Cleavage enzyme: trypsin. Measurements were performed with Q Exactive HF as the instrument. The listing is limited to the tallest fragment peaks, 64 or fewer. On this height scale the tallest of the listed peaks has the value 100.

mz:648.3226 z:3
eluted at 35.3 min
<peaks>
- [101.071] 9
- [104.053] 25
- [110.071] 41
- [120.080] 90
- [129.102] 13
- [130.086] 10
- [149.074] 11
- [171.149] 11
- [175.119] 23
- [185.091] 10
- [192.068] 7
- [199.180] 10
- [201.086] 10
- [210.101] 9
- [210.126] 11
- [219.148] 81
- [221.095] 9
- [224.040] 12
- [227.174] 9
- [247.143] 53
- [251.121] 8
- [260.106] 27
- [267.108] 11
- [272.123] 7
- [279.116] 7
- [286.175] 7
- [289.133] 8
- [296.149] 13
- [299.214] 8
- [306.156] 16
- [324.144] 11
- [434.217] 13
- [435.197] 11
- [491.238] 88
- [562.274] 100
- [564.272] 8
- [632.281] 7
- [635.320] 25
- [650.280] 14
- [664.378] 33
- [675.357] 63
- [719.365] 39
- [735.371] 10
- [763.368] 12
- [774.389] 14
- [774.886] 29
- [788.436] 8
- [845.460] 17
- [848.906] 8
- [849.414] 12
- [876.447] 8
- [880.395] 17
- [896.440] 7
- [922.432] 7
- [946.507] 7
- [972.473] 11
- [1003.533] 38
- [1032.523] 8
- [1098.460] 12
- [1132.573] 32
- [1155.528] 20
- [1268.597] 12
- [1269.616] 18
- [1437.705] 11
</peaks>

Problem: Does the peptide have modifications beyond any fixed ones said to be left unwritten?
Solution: The answer is no.

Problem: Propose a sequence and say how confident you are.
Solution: VFMQPAHEGTGIIAGGAMR, 0.99

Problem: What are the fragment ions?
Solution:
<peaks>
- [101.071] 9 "immonium Q"
- [104.053] 25 "immonium M"
- [110.071] 41 "immonium H"
- [120.080] 90 "immonium F"
- [129.102] 13 "?"
- [130.086] 10 "?"
- [149.074] 11 "?"
- [171.149] 11 "?"
- [175.119] 23 "y1"
- [185.091] 10 "?"
- [192.068] 7 "?"
- [199.180] 10 "int(II-28)"
- [201.086] 10 "?"
- [210.101] 9 "?"
- [210.126] 11 "?"
- [219.148] 81 "a2"
- [221.095] 9 "?"
- [224.040] 12 "?"
- [227.174] 9 "int(II)"
- [247.143] 53 "b2"
- [251.121] 8 "int(FM-28)"
- [260.106] 27 "int(MQ)"
- [267.108] 11 "int(HE)"
- [272.123] 7 "?"
- [279.116] 7 "int(FM)"
- [286.175] 7 "?"
- [289.133] 8 "y2-17"
- [296.149] 13 "?"
- [299.214] 8 "?"
- [306.156] 16 "y2"
- [324.144] 11 "?"
- [434.217] 13 "y4"
- [435.197] 11 "int(PAHE)"
- [491.238] 88 "y5"
- [562.274] 100 "y6"
- [564.272] 8 "?"
- [632.281] 7 "?"
- [635.320] 25 "y13^2"
- [650.280] 14 "?"
- [664.378] 33 "?"
- [675.357] 63 "y7"
- [719.365] 39 "y15^2"
- [735.371] 10 "?"
- [763.368] 12 "?"
- [774.389] 14 "y16-18^2"
- [774.886] 29 "b16-18^2"
- [788.436] 8 "y8"
- [845.460] 17 "y9"
- [848.906] 8 "y17^2"
- [849.414] 12 "y17^2 13C"
- [876.447] 8 "?"
- [880.395] 17 "?"
- [896.440] 7 "?"
- [922.432] 7 "y18^2"
- [946.507] 7 "y10"
- [972.473] 11 "?"
- [1003.533] 38 "y11"
- [1032.523] 8 "?"
- [1098.460] 12 "?"
- [1132.573] 32 "y12"
- [1155.528] 20 "b11"
- [1268.597] 12 "b12"
- [1269.616] 18 "y13"
- [1437.705] 11 "y15"
</peaks>